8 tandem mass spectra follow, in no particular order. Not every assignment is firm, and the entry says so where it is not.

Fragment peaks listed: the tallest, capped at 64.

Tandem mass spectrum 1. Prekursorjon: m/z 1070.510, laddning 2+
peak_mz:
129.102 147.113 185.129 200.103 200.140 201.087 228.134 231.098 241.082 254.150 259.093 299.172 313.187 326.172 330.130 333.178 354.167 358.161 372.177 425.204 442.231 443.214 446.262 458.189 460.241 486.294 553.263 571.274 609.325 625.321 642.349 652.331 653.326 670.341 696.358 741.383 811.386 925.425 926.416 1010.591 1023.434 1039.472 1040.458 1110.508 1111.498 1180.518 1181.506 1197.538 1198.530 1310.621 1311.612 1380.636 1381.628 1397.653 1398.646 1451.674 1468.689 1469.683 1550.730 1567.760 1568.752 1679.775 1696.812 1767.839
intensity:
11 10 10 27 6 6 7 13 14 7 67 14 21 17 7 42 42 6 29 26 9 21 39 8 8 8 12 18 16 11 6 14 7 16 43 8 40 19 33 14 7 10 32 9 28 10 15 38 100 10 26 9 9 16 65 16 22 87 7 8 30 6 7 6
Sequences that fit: no reliable match
Neutral mass: 2139.005 Da

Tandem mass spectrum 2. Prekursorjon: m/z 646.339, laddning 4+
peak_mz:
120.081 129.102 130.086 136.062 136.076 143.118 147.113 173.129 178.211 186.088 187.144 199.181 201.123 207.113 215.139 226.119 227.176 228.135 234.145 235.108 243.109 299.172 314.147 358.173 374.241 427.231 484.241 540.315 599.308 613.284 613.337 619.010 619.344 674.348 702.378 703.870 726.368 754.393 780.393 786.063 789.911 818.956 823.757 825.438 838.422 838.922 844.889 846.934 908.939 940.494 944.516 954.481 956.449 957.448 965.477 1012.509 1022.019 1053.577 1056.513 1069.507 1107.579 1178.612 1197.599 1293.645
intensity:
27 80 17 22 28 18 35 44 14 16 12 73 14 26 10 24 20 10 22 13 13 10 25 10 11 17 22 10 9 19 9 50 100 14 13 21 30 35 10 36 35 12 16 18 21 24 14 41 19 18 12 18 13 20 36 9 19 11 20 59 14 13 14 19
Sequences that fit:
  IIANQILKN[Deamidated]DNFKDEVIESYSK, about even
  IIANQILKNDN[Deamidated]FKDEVIESYSK, about even
Same sequence; the site is what is uncertain.
Neutral mass: 2581.327 Da
Fragment annotation for the leading candidate: 147.113 y1; 234.145 y2; 484.241 y4; 613.284 y5; 726.368 y6; 825.438 y7; 954.481 y8; 1069.507 y9; 1197.599 y10; 599.308 y10^2+; 844.889 y14^2+; 908.939 y15^2+; 965.477 y16^2+; 1022.019 y17^2+; 786.063 y20^3+; 823.757 y21^3+; 227.176 b2; 540.315 b5; 129.102 y1-18; 130.086 y1-17; 199.181 a2; 186.088 int(AN); 243.109 int(NQ); 299.172 int(IAN); 314.147 int(ANQ); 427.231 int(IANQ); 120.081 immonium F; 136.076 immonium Y

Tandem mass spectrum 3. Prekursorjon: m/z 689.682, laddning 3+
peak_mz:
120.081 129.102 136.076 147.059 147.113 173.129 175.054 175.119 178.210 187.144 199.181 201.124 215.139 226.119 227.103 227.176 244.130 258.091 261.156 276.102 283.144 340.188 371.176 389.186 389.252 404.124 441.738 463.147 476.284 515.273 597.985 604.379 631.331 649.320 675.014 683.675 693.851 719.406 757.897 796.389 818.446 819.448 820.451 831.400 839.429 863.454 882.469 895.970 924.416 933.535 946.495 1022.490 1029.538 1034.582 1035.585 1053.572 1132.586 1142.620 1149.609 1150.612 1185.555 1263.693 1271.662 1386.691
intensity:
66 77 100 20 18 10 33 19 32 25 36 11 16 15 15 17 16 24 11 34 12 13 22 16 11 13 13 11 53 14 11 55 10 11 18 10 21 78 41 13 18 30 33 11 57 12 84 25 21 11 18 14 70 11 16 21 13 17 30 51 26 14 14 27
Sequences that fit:
  [Acetyl]-MTLYKDELFYDKSITR selected as M+2, almost certain
Mods: acetylation on the N-terminus; Chemical formula: C94H145N21O29S; Calculated mass: 2064.0238 Da; Cleavages seen: 14 of 15; Neutral mass: 2066.024 Da (M+2 peak)
Fragment annotation: 175.119 y1; 389.252 y3; 476.284 y4; 604.379 y5; 719.406 y6; 882.469 y7; 441.738 y7^2+; 1029.538 y8; 515.273 y8^2+; 1142.620 y9; 1271.662 y10; 1386.691 y11; 693.851 y11^2+; 757.897 y12^2+; 839.429 y13^2+; 895.970 y14^2+; 946.495 y15^2+; 631.331 y15^3+; 173.129 int(SI-28); 187.144 int(TL-28); 201.124 int(SI); 215.139 int(TL); 244.130 int(KD); 261.156 int(LF); 120.081 immonium F; 136.076 immonium Y

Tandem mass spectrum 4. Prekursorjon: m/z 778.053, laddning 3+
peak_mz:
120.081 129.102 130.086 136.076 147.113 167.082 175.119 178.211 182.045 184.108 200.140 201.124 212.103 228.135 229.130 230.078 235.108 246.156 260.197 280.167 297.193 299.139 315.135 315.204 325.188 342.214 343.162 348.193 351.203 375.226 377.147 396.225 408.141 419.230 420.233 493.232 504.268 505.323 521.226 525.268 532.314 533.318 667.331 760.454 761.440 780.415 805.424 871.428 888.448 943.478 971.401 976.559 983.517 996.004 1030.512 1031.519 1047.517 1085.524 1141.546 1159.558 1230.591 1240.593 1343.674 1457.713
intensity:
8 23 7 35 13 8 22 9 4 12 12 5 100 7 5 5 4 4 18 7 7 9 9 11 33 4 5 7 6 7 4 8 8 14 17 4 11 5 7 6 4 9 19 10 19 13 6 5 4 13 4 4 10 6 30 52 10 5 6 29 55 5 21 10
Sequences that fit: unassigned
Neutral mass: 2331.137 Da

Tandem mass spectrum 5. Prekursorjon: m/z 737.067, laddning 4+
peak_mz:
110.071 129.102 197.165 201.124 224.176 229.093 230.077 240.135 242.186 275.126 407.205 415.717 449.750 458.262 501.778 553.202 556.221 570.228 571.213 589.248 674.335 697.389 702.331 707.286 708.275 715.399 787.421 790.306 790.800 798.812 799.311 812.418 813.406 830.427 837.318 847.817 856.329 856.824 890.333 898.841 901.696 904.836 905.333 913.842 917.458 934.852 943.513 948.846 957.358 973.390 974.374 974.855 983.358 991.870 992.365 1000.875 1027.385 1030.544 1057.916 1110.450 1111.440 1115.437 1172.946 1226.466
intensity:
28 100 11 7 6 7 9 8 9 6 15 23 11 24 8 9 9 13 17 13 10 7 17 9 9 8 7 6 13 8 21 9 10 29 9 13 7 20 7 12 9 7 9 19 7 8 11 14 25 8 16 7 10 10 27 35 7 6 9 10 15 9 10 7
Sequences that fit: unassigned
Neutral mass: 2944.239 Da

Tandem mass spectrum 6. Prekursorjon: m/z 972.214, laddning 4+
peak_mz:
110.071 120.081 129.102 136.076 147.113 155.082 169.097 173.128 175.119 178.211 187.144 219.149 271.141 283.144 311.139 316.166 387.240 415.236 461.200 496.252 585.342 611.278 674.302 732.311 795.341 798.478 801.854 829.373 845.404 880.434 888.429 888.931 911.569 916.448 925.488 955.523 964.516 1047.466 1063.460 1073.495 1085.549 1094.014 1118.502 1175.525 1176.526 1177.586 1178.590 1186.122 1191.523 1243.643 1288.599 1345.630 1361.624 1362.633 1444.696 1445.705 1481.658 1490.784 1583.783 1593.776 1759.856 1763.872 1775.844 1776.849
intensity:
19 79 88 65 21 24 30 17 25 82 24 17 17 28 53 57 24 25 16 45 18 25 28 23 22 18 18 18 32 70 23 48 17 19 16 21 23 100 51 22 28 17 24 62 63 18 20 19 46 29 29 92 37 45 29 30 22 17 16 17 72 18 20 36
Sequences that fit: no confident match
Neutral mass: 3884.827 Da

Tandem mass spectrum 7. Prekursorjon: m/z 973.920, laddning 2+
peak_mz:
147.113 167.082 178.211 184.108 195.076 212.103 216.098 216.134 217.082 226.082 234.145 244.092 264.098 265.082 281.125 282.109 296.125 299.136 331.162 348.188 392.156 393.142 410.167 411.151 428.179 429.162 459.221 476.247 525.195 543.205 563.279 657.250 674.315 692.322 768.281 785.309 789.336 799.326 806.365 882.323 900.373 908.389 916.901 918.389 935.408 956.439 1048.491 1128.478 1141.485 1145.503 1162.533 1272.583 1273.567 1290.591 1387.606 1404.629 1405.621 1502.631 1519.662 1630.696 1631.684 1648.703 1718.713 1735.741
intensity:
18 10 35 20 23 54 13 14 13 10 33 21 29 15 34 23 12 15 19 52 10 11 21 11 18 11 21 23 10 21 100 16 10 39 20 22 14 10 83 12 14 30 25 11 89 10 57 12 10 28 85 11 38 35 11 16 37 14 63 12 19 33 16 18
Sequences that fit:
  NPSEN[Deamidated]NQNLENESQNSK, more likely than not
  NPSENN[Deamidated]QNLENESQNSK, less likely
Same sequence; the site is what is uncertain.
Neutral mass: 1945.825 Da
Fragment annotation for the leading candidate: 147.113 y1; 234.145 y2; 348.188 y3; 476.247 y4; 563.279 y5; 692.322 y6; 806.365 y7; 935.408 y8; 1048.491 y9; 1162.533 y10; 1290.591 y11; 1404.629 y12; 1519.662 y13; 1648.703 y14; 1735.741 y15; 916.901 y16^2+; 212.103 b2; 299.136 b3; 428.179 b4; 543.205 b5; 657.250 b6; 785.309 b7; 1141.485 b10; 216.134 y2-18; 331.162 y3-17; 459.221 y4-17; 674.315 y6-18; 789.336 y7-17; 918.389 y8-17; 1145.503 y10-17; 1272.583 y11-18; 1273.567 y11-17; 1387.606 y12-17; 1502.631 y13-17; 1630.696 y14-18; 1631.684 y14-17; 1718.713 y15-17; 908.389 y16-17^2+; 195.076 b2-17; 281.125 b3-18; 282.109 b3-17; 410.167 b4-18; 411.151 b4-17; 525.195 b5-18; 768.281 b7-17; 882.323 b8-17; 184.108 a2; 216.098 int(SQ); 217.082 int(SE); 226.082 int(EN-18); 244.092 int(EN); 429.162 int(PSEN[Deamidated])

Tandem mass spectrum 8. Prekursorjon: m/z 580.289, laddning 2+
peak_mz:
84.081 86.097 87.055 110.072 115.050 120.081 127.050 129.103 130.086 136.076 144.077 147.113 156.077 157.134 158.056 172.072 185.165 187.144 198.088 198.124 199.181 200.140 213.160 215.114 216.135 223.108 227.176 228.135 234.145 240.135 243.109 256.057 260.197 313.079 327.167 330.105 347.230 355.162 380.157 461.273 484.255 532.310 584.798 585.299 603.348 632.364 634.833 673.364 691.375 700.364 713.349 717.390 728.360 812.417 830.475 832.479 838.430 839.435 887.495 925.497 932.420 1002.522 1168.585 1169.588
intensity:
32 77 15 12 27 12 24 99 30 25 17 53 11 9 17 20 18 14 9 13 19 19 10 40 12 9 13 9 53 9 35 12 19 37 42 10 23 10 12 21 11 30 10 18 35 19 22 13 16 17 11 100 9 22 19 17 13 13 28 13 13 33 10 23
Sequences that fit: unidentified
Neutral mass: 1158.563 Da

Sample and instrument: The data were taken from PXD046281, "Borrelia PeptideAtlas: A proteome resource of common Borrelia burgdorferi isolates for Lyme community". Sample origin: Borreliella burgdorferi. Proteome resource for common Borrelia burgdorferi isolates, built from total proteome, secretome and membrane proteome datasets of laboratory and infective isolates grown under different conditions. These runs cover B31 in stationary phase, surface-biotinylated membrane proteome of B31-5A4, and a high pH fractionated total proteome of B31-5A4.